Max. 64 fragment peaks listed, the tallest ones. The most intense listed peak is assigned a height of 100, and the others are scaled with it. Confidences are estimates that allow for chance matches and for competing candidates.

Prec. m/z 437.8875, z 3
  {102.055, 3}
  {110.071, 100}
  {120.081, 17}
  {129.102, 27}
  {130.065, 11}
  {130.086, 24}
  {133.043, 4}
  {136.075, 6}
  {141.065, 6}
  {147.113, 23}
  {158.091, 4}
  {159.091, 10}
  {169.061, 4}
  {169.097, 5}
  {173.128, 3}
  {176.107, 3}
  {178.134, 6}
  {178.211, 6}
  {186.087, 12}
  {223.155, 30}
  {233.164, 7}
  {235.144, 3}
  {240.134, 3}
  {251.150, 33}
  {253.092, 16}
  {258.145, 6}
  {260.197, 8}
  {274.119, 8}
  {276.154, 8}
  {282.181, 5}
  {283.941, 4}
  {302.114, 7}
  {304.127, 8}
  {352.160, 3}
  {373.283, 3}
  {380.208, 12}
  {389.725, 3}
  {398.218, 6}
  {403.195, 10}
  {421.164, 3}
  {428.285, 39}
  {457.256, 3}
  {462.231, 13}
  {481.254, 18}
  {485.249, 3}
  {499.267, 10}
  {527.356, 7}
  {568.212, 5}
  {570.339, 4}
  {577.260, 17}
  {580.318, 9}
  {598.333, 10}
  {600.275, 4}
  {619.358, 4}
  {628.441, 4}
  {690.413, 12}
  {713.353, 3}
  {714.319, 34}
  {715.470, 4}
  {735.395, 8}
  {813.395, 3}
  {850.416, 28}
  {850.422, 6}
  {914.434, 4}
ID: HLFTVHDWEK
Match probability: 99%
Mods: none | Elemental formula: C62H86N16O16 | Mass error: -0.1 ppm | Intensity explained: 67% | Order not fixed by the main ion series: H1-L2
Interpreted peaks:
102.06  imm E
110.07  imm H
120.08  imm F
129.10  y1-H2O
130.09  y1-NH3
147.11  y1
159.09  imm W
223.16  a2
251.15  b2
253.09  int(HD)
258.15  y2-H2O
274.12  int(DW-CO)
276.15  y2
302.11  int(DW)
352.16  int(VHD)
380.21  b3-H2O
398.22  b3
462.23  y3
481.25  b4-H2O
485.25  int(FTVH)
499.27  b4
568.21  int(HDWE)
570.34  a5
577.26  y4
580.32  b5-H2O
598.33  b5
714.32  y5
735.40  b6
813.40  y6
850.42  b7
914.43  y7

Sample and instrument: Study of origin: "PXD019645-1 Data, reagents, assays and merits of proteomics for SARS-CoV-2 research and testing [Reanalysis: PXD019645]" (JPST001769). Proteolysis: trypsin. The instrument used was Orbitrap Fusion Lumos.